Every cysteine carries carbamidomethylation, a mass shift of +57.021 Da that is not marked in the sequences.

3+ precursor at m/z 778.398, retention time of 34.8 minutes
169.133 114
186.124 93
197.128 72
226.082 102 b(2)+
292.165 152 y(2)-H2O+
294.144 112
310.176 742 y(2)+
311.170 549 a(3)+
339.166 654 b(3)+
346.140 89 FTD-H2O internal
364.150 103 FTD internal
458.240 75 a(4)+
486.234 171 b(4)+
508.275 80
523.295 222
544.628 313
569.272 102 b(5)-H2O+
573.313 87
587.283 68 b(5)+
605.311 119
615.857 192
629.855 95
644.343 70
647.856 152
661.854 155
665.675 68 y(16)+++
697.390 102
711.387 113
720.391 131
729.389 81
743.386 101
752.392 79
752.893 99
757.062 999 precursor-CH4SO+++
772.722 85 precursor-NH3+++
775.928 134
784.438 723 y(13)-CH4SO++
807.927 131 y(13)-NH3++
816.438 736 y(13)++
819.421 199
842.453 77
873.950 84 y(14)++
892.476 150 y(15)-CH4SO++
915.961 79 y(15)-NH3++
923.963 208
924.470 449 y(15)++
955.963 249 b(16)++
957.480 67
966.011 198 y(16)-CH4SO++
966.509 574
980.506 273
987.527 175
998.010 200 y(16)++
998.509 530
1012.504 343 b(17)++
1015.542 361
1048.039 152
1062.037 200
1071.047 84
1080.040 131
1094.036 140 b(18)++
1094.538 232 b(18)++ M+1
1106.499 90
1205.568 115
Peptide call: (-17.03)-QNIFTDPQRPM(+15.99)RIEQGIYK - probable
Backbone bonds with an ion: 8 of 18 | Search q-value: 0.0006 | Source protein: Corrinoid/iron-sulfur protein large subunit (acsC, F4LVQ0) | Location: 312-330 | Measured neutral mass: 2332.172 Da | Order taken from the database: Q1-N2, P7-G16

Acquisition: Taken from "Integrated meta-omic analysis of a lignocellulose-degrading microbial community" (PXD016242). Recorded for this sample: organism: SEM1b microbial consortium (Ruminiclostridium thermocellum, Coprothermobacter proteolyticus, Methanothermobacter thermautotrophicus and others); material: cells from culture; medium: spruce cellulose medium; time: 23 h. The proteins were cleaved with trypsin. Instrument: Q Exactive; fragmentation: HCD.